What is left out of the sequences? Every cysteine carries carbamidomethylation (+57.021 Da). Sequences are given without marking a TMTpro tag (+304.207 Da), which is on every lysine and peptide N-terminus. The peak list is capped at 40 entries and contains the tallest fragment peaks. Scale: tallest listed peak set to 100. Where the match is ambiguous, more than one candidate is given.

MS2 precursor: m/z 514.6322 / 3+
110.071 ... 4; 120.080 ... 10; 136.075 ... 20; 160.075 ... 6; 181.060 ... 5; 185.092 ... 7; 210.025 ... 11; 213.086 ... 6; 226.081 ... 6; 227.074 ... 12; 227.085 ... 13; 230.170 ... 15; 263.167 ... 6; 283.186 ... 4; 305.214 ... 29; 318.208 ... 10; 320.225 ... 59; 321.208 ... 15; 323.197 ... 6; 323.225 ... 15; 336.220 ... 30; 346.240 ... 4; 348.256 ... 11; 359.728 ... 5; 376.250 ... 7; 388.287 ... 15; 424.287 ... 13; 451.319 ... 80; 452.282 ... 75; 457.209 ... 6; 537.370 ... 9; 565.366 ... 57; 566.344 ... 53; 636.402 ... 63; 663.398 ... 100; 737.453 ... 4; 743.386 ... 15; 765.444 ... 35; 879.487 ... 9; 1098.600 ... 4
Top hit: FLAENPDK - 0.99
Cleavages seen: 7 of 7
Labelled peaks: 120.080 (imm(F)); 185.092 (int PD-CO); 213.086 (int PD); 305.214 (tag ion); 323.197 (y3-H2O^2); 424.287 (a1); 451.319 (y1); 452.282 (b1); 537.370 (a2); 565.366 (b2); 566.344 (y2); 636.402 (b3); 663.398 (y3); 737.453 (a4); 765.444 (b4); 879.487 (b5)

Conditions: enzyme=trypsin. Note that the instrument was Orbitrap Exploris 480. The peak lists were processed by MaxQuant, which moves fragments of known charge to their 1+ m/z.